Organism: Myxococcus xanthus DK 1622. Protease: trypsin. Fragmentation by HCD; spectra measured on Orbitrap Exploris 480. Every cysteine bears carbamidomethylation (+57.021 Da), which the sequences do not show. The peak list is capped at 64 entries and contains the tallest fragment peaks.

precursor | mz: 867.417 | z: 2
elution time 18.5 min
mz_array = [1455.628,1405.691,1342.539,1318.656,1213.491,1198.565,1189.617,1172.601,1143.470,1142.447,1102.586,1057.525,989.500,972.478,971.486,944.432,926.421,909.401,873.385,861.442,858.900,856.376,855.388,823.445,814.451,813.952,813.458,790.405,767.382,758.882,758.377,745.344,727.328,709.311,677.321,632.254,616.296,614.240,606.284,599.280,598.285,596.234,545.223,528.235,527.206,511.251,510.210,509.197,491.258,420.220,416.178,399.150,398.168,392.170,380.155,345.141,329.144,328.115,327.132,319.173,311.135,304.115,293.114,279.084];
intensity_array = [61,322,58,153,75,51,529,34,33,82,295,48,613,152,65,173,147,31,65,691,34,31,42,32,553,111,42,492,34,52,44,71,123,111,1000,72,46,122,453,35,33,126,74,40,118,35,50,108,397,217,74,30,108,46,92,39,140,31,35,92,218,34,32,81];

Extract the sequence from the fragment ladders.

The precursor at m/z 867.417, charge 2+, has a neutral mass of 1732.819 Da.

y series from the C-terminal end, starting value H2O + H+ (19.018):
y? 319.173: +300.155 = residues left unassigned
y? 420.220: +101.047 = T
y? 491.258: +71.038 = A
y? 606.284: +115.026 = a mass that would fit D
y? 677.321: +71.037 = A
y? 790.405: +113.084 = L/I
y? 861.442: +71.037 = A
y? 989.500: +128.058 = Q
y? 1102.586: +113.086 = L/I
y? 1189.617: +87.031 = S
y? 1318.656: +129.039 = E
y? 1405.691: +87.035 = S
Between the last y ion and the whole peptide (MH+): 328.14 = residues left unassigned

Start at 1.007 (a proton) and follow the b series from the N-terminus:
b? 329.144: +328.137 = residues left unassigned
b? 416.178: +87.034 = S
b? 545.223: +129.045 = E
b? 632.254: +87.031 = S
b? 944.432: +312.178 = residues left unassigned
b? 1057.525: +113.093 = L/I

These singly charged ions give only part of the sequence: {328.137}SESLQALA{115.026}AT{300.155}. Mass does not tell L from I, so L stands for either.

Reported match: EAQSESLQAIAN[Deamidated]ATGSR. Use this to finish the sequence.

Gap 328.137 -> EAQ (328.138)
Gap 115.026 -> N[Deamidated] (115.027)
Gap 300.155 -> GSR (300.155)
Total: 1732.823 Da calculated, 1732.819 Da from the precursor.

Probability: 0.99
Annotated peaks:
* 677.321 = y7
* 861.442 = y9
* 989.500 = y10
* 1189.617 = y12
* 790.405 = y8
* 606.284 = y6
* 491.258 = y5
* 1405.691 = y14
* 1102.586 = y11
* 311.135 = b3-H2O
* 420.220 = y4
* 944.432 = b9
* 1318.656 = y13
* 972.478 = y10-NH3
* 926.421 = b9-H2O
* 329.144 = b3
* 727.328 = b7-H2O
* 614.240 = b6-H2O
* 527.206 = b5-H2O
* 398.168 = b4-H2O
* 319.173 = y3
* 416.178 = b4
* 545.223 = b5
* 632.254 = b6
* 971.486 = y10-H2O
* 758.882 = y15-H2O++ 13C
* 1057.525 = b10
* 758.377 = y15-H2O++
* 855.388 = b8-H2O
* 345.141 = int QSE
* 327.132 = int QSE-H2O
* 767.382 = y15++
* 858.900 = precursor-NH3++
* 304.115 = int SES
* 1172.601 = y12-NH3
* 856.376 = b8-NH3
* 399.150 = b4-NH3